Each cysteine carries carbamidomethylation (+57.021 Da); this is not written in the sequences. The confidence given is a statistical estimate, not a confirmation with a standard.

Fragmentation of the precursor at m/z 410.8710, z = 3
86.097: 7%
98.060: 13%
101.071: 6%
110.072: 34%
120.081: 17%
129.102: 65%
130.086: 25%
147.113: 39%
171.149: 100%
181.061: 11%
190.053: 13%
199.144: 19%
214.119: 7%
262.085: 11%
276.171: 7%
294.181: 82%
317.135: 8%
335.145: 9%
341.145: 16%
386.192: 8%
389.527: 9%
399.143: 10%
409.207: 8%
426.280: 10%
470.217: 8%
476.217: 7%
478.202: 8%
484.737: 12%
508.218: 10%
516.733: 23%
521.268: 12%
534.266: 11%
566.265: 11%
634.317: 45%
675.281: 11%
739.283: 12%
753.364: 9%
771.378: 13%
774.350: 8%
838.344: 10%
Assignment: VVNM[Oxidation]HPQDFK 99%
PTMs: oxidation on M4
Calculated monoisotopic mass: 1229.5863 Da
Intensity explained: 79%
Bond coverage: 7 of 9
Source protein: Dimethyladenosine transferase 2, mitochondrial (TFB2M, Q9H5Q4)
Position in protein: 362-371
Protein's organism: Homo sapiens
Measured neutral mass: 1229.591 Da
Order taken from the database: N3-M4, P6-Q7
Annotated peaks: a2+ 171.149; y2+ 294.181; y1-H2O+ 129.102; y5+ 634.317; y1+ 147.113; H immonium 110.072; y1-NH3+ 130.086; y8++ 516.733; b2+ 199.144; F immonium 120.081; PQD internal 341.145; y6+ 771.378; y9++ 566.265; NM[Oxidation] internal 262.085; y9-CH4SO++ 534.266; NM[Oxidation]H internal 399.143; y8-NH3++ 508.218; y6-H2O+ 753.364; y3+ 409.207; HPQD internal 478.202; y6++ 386.192; y2-H2O+ 276.171; VN internal 214.119; Q immonium 101.071

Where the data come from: Sample source (organism): Homo sapiens. Recorded for this sample: method: label-free. Digest: trypsin. Fragmentation type: HCD.